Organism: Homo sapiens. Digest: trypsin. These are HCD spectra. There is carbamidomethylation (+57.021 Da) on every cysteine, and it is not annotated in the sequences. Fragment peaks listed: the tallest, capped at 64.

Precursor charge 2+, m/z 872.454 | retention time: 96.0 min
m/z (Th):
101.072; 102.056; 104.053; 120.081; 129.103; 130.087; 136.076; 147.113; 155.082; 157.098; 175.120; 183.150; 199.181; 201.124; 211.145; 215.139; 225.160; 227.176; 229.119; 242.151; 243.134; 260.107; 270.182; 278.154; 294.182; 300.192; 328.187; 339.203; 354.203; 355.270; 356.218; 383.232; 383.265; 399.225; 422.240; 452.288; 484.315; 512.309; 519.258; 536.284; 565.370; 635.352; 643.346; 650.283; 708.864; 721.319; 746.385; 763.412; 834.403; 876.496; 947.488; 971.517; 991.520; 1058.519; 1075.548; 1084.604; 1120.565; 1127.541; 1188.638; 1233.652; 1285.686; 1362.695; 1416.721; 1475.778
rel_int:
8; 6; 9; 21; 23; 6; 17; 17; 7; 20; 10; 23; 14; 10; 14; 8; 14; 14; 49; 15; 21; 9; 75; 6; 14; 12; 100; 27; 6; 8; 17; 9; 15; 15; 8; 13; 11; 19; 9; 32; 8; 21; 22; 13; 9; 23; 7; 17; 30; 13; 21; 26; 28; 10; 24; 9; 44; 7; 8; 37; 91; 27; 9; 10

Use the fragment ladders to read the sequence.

Precursor at m/z 872.454 and 2+, hence neutral mass 1742.893 Da.

Reading the y ions from the C-terminus, with water plus a proton (19.018) as the start:
y1 147.113: +128.095 = K
y2 278.154: +131.041 = M
y ion 650.283: +372.129 = an unread stretch
y ion 721.319: +71.036 = A
y ion 834.403: +113.084 = L/I
y ion 947.488: +113.085 = L/I
y ion 1075.548: +128.060 = Q
y ion 1188.638: +113.090 = L/I
y ion 1285.686: +97.048 = P
y ion 1416.721: +131.035 = M
Beyond the last y ion, up to the whole peptide (MH+): 327.18 = an unread stretch

b ions read from the N-terminal end; the starting point is a proton (1.007):
b2 229.119: +228.112 = tentatively D + L/I, or E + V, or M + P, order unknown
b3 328.187: +99.068 = V

Reading, N- to C-terminus: {228.112}VMPLQLLA{372.129}MK (unresolved stretches are given as masses). L is written for L/I.

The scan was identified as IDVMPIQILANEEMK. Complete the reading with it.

228.112 = ID (calculated 228.111)
372.129 = NEE (calculated 372.128)
Total: 1742.895 Da calculated, 1742.893 Da from the precursor.

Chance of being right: 99%
Identified fragments: y1 = 147.113; y2 = 278.154; y5 = 650.283; y6 = 721.319; y7 = 834.403; y8 = 947.488; y9 = 1075.548; y10 = 1188.638; y11 = 1285.686; y11^2+ = 643.346; y12 = 1416.721; y12^2+ = 708.864; b2 = 229.119; b3 = 328.187; y1-H2O = 129.103; y1-NH3 = 130.087; y9-NH3 = 1058.519; a2 = 201.124; a3 = 300.192; internal PIQ = 339.203; internal PIQI = 452.288; internal PIQIL = 565.370; immonium Q = 101.072; immonium E = 102.056; immonium M = 104.053